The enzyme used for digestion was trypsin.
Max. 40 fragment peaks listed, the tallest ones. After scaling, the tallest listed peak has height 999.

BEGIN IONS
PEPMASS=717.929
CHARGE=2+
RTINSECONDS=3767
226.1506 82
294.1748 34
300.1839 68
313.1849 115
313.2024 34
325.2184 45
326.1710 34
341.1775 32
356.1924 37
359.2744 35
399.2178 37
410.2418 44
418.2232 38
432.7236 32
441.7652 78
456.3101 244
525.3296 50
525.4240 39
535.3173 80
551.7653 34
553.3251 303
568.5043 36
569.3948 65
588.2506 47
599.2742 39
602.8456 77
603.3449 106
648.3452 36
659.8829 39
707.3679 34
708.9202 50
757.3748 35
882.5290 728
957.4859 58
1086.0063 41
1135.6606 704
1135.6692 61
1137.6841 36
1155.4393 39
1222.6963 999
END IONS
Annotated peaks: 456.3101 -> y4, 569.3948 -> y5 +I, 882.5290 -> y8 +PTD, 441.7652 -> y8^2, 1135.6692 -> y11 +PGV, 1222.6963 -> y12 +S, 300.1839 -> b3 +VLS, 553.3251 -> b6 +PGV, 602.8456 -> y12-H2O^2, 603.3449 -> y12-NH3^2, 659.8829 -> y13-NH3^2, 535.3173 -> b6-H2O, 708.9202 -> p-H2O^2, 326.1710 -> DIP internal, 341.1775 -> SPGV internal
Peptide: VLSPGVPTDIPIVK
Est. probability: 30%
Also possible: VLSPGVPTDIPLVK (30%); VLSPGVPTDLPLVK (30%)